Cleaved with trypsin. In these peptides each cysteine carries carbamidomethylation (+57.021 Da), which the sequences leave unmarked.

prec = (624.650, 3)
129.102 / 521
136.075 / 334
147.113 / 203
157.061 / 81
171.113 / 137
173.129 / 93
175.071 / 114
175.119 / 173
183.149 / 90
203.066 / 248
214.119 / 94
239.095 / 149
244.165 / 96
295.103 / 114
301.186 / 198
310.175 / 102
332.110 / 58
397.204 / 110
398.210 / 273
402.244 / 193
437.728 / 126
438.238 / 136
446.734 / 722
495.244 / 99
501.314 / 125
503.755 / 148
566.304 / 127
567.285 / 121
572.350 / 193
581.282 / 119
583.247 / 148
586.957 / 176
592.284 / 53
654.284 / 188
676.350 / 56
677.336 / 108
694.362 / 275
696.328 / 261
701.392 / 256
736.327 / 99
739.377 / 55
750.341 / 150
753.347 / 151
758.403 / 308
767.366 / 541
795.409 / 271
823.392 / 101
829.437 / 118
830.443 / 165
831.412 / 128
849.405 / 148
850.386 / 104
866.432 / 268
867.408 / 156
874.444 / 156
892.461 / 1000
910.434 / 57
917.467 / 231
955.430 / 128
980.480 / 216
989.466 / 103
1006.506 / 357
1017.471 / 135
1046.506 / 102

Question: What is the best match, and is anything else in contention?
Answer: LPGNQGEAVNPTQQHGPK
Chance of being right: 98%

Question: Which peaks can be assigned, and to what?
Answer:
y8	892.461
y8(2+)	446.734
b8	767.366
y1-H2O	129.102
y9	1006.506
y6	694.362
y7(2+)	398.210
y7	795.409
b9	866.432
b7	696.328
b10	980.480
y1	147.113
y3	301.186
y17(3+)	586.957
y8-H2O	874.444
b8-NH3	750.341
internal PGNQGE	583.247
y9(2+)	503.755
b9-NH3	849.405
internal AV	171.113
y5	566.304
y8-H2O(2+)	437.728
b6	567.285
y6-NH3	677.336
y9-NH3(2+)	495.244
y2	244.165
internal VN	214.119
a2	183.149
internal PTQQH	592.284